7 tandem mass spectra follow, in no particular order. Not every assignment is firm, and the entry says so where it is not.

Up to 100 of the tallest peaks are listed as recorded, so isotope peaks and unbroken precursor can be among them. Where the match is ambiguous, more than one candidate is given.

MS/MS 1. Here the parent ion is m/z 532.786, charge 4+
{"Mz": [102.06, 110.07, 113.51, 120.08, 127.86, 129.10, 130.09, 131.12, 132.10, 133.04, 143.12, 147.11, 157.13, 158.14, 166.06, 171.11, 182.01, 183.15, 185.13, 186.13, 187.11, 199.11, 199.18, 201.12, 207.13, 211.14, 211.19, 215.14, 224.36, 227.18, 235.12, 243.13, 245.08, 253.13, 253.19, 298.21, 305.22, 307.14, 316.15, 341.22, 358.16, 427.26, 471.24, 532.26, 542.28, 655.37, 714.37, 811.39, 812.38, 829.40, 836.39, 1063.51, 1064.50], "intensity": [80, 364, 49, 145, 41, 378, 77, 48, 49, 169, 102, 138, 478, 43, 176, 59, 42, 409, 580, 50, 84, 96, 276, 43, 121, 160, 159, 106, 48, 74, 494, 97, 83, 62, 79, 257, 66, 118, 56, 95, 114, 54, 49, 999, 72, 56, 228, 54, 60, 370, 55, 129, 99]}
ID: IAIIEDVTPIPHN(deam)GC(cam)RPPK
Assignment confidence: leaning
Competing matches: nothing close
Identified fragments:
  185.13 b2
  235.12 int PH
  157.13 a2
  183.15 int PI-CO
  129.10 y1-H2O
  829.40 y7
  110.07 imm(H)
  199.18 int II-CO
  298.21 b3
  714.37 y6
  133.04 imm(C(cam))
  211.14 int PI
  147.11 y1
  1063.51 y9
  207.13 int PH-CO
  358.16 int IED
  215.14 int IE-CO
  243.13 int IE
  199.11 int TP
  341.22 y3
  245.08 int ED
  102.06 imm(E)
  130.09 y1-NH3
  227.18 int II
  812.38 y7-NH3
  171.11 y3^2
  655.37 b6
  316.15 int DVT
  427.26 int AIIE
  186.13 b2 13C
  471.24 int IIED
  201.12 int VT
  158.14 a2 13C

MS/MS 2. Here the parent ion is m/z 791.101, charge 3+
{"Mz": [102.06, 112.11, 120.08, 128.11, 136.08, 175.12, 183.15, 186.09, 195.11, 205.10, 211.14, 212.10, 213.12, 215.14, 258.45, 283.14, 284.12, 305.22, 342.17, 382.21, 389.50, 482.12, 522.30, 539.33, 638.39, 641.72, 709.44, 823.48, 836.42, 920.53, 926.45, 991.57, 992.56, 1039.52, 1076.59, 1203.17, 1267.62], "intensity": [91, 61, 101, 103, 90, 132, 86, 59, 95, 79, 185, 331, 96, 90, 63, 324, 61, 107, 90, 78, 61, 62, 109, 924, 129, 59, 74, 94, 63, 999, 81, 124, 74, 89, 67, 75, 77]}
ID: (+26)-LAEDKDLDLVEIAPNAVPPVAR
Assignment confidence: fairly confident
Competing matches: nothing close
Intensity explained: 77%; Order not fixed by the main ion series: L1-A2, E3-D8, V10-E11, P18-A21
Identified fragments:
  920.53 y9
  539.33 y5
  212.10 int PN
  283.14 int APN
  211.14 b2
  175.12 y1
  638.39 y6
  991.57 y10
  522.30 y5-NH3
  213.12 y4-NH3^2
  195.11 int PP
  823.48 y8
  102.06 imm(E)
  1039.52 b9
  183.15 a2
  926.45 b8
  382.21 int PNAV
  1267.62 b11
  709.44 y7
  112.11 a1
  186.09 int NA

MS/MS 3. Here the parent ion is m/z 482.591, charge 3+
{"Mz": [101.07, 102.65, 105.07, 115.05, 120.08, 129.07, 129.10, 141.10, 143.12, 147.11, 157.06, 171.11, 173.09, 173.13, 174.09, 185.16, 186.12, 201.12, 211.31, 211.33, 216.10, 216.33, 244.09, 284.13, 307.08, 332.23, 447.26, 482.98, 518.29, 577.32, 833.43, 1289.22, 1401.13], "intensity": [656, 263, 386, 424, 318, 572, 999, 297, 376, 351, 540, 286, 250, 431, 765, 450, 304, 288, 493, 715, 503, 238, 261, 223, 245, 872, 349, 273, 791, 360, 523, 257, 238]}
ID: NSQAVIDSIADK(cam)K
Assignment confidence: tentative
Competing matches: nothing close
Identified fragments:
  129.10 y1-H2O
  332.23 y2
  518.29 y4
  174.09 a2
  101.07 imm(Q)
  833.43 y7
  147.11 y1
  447.26 y3

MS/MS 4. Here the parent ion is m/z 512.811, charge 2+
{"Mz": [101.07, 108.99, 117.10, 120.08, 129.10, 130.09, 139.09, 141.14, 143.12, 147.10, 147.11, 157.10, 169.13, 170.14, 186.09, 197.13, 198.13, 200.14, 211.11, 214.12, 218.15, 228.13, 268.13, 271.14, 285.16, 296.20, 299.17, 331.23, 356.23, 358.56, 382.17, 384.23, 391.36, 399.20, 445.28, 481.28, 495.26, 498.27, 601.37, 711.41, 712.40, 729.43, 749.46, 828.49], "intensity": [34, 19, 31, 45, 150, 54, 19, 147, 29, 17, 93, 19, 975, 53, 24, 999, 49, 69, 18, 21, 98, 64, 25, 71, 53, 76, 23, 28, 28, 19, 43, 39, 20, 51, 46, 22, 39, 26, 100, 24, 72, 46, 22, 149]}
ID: (+26)-VAVQGVNIAK
Assignment confidence: fairly confident
Competing matches: nothing close
Intensity explained: 86%; Order not fixed by the main ion series: V1-A2
Identified fragments:
  197.13 b2
  169.13 a2
  129.10 y1-H2O
  828.49 y8
  601.37 y6
  218.15 y2
  147.11 y1
  296.20 b3
  712.40 y7-NH3
  271.14 int GVN
  200.14 y2-H2O
  228.13 int VQ
  130.09 y1-NH3
  285.16 int VQG
  170.14 a2 13C
  399.20 int QGVN
  198.13 b2 13C
  445.28 y4
  729.43 y7
  384.23 int VQGV
  101.07 imm(Q)
  331.23 y3
  186.09 int QG
  299.17 int AVQ
  481.28 b5
  214.12 int VN
  157.10 int GV

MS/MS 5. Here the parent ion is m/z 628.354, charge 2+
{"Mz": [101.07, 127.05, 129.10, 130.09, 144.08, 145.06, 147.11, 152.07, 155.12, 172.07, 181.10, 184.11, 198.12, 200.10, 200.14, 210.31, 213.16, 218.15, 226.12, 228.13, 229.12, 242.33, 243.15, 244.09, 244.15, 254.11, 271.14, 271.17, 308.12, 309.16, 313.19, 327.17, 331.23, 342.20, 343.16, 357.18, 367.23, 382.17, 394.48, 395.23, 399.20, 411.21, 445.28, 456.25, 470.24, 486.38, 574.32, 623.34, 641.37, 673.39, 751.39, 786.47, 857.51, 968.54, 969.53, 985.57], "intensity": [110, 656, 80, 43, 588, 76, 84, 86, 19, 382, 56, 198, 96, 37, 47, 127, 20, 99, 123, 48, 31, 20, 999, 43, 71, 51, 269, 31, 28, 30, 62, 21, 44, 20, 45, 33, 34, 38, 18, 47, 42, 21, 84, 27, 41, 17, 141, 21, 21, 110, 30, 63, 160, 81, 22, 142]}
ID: (cam)-NVQALVENLAK
Assignment confidence: fairly confident
Competing matches: nothing close
Intensity explained: 70%; Order not fixed by the main ion series: none
Identified fragments:
  243.15 a2
  144.08 a1
  172.07 b1
  271.14 b2
  857.51 y8
  985.57 y9
  574.32 y5
  673.39 y6
  101.07 imm(Q)
  218.15 y2
  445.28 y4
  147.11 y1
  968.54 y9-NH3
  129.10 y1-H2O
  244.15 a2 13C
  786.47 y7
  313.19 int QAL
  254.11 b2-NH3
  228.13 int VQ
  200.14 y2-H2O
  343.16 int VEN
  331.23 y3
  244.09 int EN
  130.09 y1-NH3
  399.20 b3
  470.24 b4
  382.17 b3-NH3
  200.10 int QA
  357.18 int ENL
  229.12 int VE
  456.25 int LVEN
  213.16 int LV
  342.20 int LVE

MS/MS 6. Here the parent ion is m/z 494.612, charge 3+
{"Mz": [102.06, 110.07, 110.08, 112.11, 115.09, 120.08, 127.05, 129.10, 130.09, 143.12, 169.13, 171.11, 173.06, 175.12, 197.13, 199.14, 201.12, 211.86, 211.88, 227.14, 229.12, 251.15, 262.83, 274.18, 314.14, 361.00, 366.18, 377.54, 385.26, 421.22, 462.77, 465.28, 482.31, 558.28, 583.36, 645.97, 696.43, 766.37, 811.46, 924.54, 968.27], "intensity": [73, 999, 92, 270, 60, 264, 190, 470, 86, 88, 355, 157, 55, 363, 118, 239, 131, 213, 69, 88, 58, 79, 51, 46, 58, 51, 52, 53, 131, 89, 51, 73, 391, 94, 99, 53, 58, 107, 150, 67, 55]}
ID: (+26)-ISGHHLDITPPLR
Assignment confidence: fairly confident
Competing matches: nothing close
Intensity explained: 55%; Order not fixed by the main ion series: I1-S2, G3-H4, P11-L12
Identified fragments:
  110.07 imm(H)
  482.31 y4
  175.12 y1
  112.11 a1
  199.14 a2
  811.46 y7
  385.26 y3
  201.12 int LD-CO
  583.36 y5
  558.28 b5
  421.22 b4
  227.14 b2
  251.15 int HL
  465.28 y4-NH3
  924.54 y8
  229.12 int LD
  696.43 y6
  366.18 int HLD

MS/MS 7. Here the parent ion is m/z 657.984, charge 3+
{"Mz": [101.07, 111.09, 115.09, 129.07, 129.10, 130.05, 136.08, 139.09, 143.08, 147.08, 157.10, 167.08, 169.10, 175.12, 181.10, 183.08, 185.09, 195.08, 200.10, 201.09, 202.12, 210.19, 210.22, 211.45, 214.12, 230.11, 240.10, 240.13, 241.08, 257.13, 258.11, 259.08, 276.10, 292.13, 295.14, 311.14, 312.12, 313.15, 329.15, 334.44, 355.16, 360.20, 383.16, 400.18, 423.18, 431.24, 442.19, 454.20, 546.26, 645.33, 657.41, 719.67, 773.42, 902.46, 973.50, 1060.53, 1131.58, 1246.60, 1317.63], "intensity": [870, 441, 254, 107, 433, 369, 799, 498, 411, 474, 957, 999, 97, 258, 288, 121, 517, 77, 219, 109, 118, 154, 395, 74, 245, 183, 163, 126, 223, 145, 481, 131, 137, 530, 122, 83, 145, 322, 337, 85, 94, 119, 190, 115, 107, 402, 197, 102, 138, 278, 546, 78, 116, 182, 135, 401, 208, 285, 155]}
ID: (ac)-AAQEAAAADASAEKVDAANR
Assignment confidence: fairly confident
Competing matches: nothing close
Intensity explained: 50%; Order not fixed by the main ion series: A1-A2, A18-N19
Identified fragments:
  167.08 b2-H2O
  157.10 a2
  101.07 imm(Q)
  185.09 b2
  258.11 int AAD
  431.24 y4
  1060.53 y10
  329.15 int AQE
  313.15 b3
  1246.60 y12
  645.33 y6
  175.12 y1
  214.12 int AAA
  1131.58 y11
  442.19 b4
  230.11 int ASA
  902.46 y8
  1317.63 y13
  257.13 int AAN
  546.26 y5
  973.50 y9
  295.14 b3-H2O
  360.20 y3
  773.42 y7
  400.18 int AQEA
  311.14 int AQE-H2O

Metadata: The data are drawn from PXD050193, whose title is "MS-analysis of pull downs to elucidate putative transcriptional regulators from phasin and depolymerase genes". Sample source (organism): Cupriavidus necator H16. Protein cleavage by trypsin. Instrument used: Q Exactive HF. Peaks come from MaxQuant's processed lists, in which most multiply charged fragments are given as 1+.